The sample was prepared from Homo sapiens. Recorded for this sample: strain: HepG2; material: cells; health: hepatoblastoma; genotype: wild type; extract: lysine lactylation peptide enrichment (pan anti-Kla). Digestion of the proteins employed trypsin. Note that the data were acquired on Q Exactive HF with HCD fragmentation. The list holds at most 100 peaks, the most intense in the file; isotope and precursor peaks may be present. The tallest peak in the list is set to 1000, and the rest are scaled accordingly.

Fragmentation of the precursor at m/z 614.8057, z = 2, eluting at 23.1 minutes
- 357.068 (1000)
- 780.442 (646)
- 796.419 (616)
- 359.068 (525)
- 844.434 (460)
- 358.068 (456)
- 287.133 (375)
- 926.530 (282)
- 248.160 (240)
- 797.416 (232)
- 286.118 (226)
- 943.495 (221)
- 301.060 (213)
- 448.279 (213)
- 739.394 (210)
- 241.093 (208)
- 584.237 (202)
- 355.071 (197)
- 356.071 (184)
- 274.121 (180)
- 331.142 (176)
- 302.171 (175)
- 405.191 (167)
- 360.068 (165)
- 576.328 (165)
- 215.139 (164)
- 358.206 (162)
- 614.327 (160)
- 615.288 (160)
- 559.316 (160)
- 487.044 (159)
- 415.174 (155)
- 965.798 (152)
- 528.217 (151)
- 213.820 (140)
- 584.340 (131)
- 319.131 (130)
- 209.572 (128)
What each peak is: 248.160 y2 | 286.118 b5 | 415.174 b6-H2O | 448.279 y3 | 559.316 y4-NH3 | 576.328 y4 | 739.394 y5 | 796.419 y6 | 797.416 y6+i | 943.495 y7
Candidate: GGGGGFGYQK[Lactyl]TK
Certainty: probable
Alternative assignments: n/a
Mods: lactylation on K10 | Molecular formula: C54H81N15O18 | Calculated mass: 1227.5884 Da | Intensity explained: 25% | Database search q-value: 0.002 | Species: Homo sapiens